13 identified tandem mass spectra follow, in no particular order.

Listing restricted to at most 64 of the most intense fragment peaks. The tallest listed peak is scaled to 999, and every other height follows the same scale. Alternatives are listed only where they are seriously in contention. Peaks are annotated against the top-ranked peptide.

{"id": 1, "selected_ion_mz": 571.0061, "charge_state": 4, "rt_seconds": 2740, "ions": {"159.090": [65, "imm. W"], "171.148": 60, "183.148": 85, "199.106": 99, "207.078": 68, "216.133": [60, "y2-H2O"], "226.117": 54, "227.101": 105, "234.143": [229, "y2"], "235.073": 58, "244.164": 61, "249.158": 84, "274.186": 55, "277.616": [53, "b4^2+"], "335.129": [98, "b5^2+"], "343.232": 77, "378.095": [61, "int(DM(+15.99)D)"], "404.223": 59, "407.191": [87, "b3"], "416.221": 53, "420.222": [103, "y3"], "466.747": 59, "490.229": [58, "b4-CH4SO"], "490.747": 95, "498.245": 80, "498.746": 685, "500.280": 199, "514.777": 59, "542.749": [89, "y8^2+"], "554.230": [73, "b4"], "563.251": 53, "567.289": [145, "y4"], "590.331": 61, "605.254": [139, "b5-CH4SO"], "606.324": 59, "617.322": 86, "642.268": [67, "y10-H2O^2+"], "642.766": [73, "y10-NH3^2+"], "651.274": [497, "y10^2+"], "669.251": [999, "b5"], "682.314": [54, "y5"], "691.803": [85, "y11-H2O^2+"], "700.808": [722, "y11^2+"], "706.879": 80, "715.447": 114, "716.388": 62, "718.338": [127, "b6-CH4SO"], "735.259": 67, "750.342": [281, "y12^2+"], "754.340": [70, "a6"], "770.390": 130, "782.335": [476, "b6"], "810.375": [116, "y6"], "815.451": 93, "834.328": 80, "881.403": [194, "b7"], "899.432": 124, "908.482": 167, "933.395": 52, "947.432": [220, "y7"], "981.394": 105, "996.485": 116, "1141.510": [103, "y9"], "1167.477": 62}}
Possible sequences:
1) KYDM(+15.99)DLVVC(+57.02)GHHQDFWSK	99%
Modifications: oxidation on M4 and carbamidomethylation on C9; Mass error: -6.1 ppm; Residues the ladder does not order: K1-D3, S17-K18

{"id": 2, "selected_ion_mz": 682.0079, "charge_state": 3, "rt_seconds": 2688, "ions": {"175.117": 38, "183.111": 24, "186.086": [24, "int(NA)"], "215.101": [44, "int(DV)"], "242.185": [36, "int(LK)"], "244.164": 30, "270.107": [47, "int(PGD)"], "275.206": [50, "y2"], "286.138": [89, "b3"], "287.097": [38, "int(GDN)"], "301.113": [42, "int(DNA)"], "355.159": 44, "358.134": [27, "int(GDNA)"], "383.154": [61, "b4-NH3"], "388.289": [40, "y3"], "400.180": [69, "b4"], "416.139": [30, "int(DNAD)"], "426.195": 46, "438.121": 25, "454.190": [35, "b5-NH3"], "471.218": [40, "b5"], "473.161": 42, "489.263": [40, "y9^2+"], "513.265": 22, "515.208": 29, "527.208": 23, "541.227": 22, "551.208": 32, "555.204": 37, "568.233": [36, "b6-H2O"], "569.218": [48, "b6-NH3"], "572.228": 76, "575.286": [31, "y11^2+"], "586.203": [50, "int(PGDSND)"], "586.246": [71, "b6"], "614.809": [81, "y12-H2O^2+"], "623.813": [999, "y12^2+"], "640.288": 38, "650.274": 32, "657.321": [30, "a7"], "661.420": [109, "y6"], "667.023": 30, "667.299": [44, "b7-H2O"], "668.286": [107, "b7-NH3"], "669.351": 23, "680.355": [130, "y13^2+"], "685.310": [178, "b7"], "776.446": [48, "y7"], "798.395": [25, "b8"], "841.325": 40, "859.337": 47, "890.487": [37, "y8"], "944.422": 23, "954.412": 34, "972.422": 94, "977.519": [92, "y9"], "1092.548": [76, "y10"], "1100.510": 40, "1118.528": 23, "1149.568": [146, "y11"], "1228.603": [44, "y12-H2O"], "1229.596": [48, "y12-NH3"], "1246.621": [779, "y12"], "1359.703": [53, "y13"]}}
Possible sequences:
1) LGDNADVIPGDSNDSSVLKK	99%
Modifications: none; Mass error: -5.0 ppm; Residues the ladder does not order: L1-D3, S15-V17

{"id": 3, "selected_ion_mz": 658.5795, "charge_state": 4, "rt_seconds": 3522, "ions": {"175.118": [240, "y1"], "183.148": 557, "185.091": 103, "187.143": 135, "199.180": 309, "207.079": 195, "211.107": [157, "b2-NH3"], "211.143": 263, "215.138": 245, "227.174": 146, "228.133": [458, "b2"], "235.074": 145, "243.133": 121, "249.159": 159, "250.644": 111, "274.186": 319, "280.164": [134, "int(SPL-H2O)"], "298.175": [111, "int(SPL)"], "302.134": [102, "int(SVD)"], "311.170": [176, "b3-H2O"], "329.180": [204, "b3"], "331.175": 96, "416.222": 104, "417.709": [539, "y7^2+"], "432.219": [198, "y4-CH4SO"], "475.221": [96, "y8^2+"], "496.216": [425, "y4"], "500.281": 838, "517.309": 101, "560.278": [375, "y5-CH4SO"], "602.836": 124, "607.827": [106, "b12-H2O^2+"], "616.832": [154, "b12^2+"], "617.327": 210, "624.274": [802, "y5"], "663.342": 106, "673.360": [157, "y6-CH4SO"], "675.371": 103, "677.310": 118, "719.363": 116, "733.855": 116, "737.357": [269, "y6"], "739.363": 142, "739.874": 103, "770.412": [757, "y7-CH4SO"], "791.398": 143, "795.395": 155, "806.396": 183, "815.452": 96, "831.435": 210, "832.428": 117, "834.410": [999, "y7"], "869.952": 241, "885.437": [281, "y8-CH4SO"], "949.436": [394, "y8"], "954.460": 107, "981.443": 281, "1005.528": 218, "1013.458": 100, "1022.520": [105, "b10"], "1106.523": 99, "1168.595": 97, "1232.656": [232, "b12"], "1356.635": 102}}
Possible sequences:
1) VQTLGAVEHSPLYTSVDPLQSM(+15.99)SR	90%
Modifications: oxidation on M22; Mass error: -4.6 ppm; Residues the ladder does not order: V1-Q2, L4-S10, P11-L12, Y13-V16, S21-S23

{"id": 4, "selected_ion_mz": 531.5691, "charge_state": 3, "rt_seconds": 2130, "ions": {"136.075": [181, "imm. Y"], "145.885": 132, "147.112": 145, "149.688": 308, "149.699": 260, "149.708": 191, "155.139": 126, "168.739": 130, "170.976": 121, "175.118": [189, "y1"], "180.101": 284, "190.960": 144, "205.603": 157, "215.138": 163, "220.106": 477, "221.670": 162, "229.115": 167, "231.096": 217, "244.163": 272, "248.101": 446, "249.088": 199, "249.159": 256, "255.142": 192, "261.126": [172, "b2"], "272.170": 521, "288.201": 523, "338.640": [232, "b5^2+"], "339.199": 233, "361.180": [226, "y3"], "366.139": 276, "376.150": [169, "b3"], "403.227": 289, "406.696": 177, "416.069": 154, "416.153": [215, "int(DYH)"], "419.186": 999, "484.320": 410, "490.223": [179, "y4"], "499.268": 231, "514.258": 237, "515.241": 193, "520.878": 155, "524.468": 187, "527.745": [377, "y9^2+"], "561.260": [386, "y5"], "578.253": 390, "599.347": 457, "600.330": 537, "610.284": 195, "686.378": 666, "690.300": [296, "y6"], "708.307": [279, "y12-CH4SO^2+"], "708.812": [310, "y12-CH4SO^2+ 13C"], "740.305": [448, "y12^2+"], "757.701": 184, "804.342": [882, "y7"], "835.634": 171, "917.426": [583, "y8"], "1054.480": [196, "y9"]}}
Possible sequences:
1) LM(+15.99)DYHLNEAEEGR	99%
Modifications: oxidation on M2; Mass error: -5.1 ppm; Residues the ladder does not order: E11-G12

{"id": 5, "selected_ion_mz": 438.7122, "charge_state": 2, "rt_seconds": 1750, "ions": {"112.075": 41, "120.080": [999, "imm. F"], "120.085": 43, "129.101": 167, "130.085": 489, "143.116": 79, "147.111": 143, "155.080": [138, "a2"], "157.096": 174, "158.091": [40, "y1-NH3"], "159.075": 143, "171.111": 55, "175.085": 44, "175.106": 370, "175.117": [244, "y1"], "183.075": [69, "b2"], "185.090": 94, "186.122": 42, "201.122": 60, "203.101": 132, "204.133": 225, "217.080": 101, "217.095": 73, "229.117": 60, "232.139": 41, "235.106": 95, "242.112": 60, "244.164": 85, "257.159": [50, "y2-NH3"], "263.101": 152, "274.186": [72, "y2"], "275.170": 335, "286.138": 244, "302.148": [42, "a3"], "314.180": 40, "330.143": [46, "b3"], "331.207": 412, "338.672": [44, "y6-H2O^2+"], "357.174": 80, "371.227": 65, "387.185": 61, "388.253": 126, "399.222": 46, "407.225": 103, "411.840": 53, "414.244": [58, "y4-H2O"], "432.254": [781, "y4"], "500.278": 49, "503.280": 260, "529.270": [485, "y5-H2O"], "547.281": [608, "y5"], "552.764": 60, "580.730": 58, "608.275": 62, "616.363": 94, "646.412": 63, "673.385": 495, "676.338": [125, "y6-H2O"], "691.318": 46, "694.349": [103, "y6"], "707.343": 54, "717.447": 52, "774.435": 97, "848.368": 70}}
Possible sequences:
1) (-17.03)-QAFDSAVR	99%
Modifications: cyclisation to pyroglutamate on the N-terminus; Mass error: -4.4 ppm; Residues the ladder does not order: Q1-A2, S5-A6

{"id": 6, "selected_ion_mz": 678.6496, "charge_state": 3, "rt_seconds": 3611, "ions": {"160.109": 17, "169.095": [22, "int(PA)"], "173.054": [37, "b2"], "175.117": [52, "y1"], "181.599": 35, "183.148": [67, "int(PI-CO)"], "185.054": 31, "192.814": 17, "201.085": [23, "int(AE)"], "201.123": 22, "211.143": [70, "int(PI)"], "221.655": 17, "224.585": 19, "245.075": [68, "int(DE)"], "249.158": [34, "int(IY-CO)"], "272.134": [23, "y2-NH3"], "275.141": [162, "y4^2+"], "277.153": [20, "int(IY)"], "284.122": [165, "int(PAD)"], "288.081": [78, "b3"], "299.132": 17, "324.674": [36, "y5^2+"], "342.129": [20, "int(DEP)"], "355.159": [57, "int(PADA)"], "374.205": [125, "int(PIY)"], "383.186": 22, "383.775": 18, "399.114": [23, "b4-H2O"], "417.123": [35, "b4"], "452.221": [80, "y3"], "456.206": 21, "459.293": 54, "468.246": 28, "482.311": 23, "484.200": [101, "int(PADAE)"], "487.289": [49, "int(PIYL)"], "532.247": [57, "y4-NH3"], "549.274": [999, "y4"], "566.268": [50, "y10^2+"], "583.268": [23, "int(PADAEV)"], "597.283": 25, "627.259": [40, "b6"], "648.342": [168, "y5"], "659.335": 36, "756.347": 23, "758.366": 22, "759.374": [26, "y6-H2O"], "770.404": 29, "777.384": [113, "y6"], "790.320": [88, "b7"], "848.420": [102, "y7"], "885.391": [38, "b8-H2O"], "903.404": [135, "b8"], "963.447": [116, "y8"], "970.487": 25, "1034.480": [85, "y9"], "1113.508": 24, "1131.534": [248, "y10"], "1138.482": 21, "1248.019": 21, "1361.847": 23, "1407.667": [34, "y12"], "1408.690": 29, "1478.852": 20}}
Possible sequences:
1) GDDEPIYLPADAEVPYNR	99%
Modifications: none; Mass error: -5.3 ppm; Residues the ladder does not order: G1-D2, P5-I6, Y16-N17

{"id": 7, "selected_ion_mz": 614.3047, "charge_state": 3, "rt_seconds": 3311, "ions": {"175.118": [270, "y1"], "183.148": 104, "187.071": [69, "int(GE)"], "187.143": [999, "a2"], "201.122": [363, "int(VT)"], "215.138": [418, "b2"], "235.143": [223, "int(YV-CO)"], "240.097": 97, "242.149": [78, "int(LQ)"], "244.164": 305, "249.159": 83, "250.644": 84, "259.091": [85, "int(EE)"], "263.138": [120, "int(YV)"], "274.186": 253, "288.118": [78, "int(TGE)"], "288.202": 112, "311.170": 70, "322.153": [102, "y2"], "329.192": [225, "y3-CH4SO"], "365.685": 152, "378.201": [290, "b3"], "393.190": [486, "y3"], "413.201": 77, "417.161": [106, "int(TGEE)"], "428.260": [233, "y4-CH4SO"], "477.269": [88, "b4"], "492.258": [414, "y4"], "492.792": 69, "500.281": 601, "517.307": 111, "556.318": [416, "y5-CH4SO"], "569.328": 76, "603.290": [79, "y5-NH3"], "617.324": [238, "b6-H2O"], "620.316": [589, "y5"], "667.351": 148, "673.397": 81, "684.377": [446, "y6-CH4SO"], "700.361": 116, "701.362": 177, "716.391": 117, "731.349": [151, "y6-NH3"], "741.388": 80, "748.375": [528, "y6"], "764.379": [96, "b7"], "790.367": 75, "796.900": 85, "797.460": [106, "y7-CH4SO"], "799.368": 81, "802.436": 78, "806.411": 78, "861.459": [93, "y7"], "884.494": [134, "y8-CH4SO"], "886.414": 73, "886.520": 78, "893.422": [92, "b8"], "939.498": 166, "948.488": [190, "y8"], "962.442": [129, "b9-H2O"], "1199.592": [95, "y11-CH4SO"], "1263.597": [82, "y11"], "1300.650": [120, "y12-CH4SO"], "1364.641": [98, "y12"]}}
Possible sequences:
1) TLYVTGEESLQQVAM(+15.99)R	99%
Modifications: oxidation on M15; Mass error: -6.2 ppm; Residues the ladder does not order: T1-L2, G6-E7

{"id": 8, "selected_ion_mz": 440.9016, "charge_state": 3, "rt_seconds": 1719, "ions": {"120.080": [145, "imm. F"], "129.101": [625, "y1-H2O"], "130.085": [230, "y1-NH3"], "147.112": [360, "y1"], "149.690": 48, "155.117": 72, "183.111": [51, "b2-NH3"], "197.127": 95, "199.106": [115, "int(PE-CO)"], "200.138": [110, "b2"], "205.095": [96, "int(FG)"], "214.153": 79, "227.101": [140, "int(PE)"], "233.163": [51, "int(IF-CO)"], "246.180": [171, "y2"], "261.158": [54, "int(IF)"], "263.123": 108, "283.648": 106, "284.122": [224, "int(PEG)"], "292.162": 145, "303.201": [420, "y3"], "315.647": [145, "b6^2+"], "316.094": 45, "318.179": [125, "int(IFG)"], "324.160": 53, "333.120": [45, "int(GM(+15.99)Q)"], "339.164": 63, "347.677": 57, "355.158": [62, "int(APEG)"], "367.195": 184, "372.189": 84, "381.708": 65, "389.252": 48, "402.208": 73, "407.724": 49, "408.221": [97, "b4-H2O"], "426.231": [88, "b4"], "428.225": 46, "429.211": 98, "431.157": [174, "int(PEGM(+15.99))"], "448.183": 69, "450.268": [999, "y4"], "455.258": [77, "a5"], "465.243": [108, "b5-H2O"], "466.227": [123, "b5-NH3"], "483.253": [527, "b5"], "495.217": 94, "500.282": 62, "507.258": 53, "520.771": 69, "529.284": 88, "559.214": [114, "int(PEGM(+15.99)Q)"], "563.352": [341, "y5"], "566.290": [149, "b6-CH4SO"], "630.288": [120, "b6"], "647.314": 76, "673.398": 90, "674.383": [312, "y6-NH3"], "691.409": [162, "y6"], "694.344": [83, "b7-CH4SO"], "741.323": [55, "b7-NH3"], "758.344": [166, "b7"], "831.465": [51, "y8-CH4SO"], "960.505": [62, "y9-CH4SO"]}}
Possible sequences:
1) KAPEGM(+15.99)QIFGVK	99%
Modifications: oxidation on M6; Mass error: -5.9 ppm; Residues the ladder does not order: K1-A2, P3-E4

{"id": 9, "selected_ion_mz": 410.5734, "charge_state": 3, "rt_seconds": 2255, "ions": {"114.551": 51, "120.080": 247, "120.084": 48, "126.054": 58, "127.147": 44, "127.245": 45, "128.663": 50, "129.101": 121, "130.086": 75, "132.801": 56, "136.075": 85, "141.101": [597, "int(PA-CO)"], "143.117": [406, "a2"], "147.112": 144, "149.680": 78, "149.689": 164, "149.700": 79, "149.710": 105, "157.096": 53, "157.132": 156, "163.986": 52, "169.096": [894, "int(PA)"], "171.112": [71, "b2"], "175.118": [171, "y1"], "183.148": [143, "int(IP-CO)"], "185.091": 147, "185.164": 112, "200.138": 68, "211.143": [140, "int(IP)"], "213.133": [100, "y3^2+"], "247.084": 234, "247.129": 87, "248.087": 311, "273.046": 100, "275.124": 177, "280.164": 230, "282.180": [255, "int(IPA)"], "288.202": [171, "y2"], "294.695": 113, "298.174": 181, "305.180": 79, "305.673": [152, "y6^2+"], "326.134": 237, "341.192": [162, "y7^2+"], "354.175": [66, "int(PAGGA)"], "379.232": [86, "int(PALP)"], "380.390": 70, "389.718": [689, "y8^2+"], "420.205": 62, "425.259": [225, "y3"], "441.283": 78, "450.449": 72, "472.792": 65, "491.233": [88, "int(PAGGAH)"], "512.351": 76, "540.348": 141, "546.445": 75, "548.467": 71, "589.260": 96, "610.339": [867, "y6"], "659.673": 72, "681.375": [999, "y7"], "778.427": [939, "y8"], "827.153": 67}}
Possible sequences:
1) GIPALPAGGAHIR	99%
Modifications: none; Mass error: -4.6 ppm; Residues the ladder does not order: G1-I2, P3-L5, G8-A10

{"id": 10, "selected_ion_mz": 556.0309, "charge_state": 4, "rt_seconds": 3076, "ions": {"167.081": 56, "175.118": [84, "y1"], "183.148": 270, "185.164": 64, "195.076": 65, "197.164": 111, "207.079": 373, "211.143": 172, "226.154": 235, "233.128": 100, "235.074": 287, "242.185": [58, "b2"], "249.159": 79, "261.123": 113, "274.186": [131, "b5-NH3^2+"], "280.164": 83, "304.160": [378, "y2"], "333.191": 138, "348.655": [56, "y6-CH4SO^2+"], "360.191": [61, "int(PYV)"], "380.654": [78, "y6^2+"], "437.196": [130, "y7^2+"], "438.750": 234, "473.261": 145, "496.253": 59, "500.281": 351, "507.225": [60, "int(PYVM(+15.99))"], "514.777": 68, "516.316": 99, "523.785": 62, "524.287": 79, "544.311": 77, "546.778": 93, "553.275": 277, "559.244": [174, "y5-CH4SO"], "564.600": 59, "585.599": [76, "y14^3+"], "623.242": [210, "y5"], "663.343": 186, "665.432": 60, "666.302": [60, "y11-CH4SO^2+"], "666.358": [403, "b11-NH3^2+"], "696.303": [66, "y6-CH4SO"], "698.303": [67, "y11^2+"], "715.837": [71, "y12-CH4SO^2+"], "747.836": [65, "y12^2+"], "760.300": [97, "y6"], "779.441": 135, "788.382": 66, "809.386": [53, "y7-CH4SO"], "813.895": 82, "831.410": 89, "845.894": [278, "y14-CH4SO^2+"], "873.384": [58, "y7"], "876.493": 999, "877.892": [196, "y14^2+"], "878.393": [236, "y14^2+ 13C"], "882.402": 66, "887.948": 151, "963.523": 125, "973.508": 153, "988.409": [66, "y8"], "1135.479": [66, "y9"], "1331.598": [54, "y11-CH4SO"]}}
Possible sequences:
1) KLPKPYVM(+15.99)LFDLHGM(+15.99)DER	99%
Modifications: oxidation on M8 and oxidation on M15; Mass error: -5.7 ppm; Residues the ladder does not order: K1-L2, P3-K4, P5-Y6, M8-L9, G14-D16

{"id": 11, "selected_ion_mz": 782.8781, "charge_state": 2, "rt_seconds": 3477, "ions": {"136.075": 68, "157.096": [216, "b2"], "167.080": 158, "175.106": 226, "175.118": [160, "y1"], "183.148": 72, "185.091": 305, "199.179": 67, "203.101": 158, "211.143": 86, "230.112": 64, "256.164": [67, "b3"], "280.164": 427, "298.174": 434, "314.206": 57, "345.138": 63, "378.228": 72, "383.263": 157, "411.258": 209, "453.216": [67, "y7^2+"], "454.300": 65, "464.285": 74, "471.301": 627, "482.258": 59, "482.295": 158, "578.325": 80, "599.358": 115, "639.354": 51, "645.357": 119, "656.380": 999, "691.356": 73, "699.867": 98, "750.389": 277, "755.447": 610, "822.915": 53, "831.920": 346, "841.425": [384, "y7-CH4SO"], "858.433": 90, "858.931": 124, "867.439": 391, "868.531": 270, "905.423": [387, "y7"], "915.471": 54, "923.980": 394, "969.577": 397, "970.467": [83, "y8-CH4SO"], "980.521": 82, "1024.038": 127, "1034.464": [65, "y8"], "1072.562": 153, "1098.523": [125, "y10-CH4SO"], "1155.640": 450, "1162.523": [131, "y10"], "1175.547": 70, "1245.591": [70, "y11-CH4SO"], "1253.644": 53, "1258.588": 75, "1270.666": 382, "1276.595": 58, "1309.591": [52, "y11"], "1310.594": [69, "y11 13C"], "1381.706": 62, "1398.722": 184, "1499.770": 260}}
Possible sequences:
1) VGVFGAEPWTQAM(+15.99)R	90%
Modifications: oxidation on M13; Mass error: -5.6 ppm; Residues the ladder does not order: V1-G2, G5-A6, P8-M13

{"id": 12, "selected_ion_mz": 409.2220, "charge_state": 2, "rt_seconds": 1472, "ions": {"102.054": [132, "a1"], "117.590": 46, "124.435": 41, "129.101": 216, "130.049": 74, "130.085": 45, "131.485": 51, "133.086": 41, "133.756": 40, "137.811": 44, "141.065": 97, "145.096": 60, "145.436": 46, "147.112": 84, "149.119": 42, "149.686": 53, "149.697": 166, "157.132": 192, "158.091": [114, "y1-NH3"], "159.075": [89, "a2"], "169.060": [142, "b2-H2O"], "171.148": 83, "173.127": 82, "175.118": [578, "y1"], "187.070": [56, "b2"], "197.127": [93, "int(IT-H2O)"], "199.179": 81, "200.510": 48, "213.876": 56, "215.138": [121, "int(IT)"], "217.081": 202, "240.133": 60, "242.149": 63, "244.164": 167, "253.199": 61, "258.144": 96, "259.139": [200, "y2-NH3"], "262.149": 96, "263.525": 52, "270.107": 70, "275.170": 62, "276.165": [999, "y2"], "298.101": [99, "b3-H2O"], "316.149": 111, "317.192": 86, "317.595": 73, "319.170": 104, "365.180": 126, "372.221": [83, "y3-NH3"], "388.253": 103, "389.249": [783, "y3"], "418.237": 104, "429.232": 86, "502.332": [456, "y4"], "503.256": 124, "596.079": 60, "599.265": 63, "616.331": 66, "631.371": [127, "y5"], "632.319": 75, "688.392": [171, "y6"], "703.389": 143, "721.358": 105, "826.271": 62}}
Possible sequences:
1) EGELITR	99%
Modifications: none; Mass error: -5.7 ppm; Residues the ladder does not order: none

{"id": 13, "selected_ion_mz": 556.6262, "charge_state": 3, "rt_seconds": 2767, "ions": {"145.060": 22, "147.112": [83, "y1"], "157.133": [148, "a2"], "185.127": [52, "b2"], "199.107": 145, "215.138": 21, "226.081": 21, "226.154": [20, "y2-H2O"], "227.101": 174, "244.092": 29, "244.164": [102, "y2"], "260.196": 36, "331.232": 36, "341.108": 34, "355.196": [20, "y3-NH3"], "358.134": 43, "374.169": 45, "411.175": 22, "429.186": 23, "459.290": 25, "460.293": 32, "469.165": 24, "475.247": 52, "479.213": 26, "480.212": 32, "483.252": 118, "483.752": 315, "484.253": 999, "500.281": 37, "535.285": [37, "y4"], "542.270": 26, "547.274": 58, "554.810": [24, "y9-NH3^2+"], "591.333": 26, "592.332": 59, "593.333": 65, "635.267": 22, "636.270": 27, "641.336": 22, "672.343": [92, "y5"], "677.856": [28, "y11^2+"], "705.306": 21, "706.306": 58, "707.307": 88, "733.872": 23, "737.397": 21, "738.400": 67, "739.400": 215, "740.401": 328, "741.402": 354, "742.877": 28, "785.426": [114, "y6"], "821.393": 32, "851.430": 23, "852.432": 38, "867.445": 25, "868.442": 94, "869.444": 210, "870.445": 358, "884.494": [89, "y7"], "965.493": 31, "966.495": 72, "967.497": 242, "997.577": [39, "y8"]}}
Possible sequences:
1) ALENDQLVIHYQPK	90%
Modifications: none; Mass error: -6.6 ppm; Residues the ladder does not order: A1-L2, N4-Q6, Y11-Q12

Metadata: Proteins were digested with trypsin. Instrument: Orbitrap Fusion Lumos, HCD.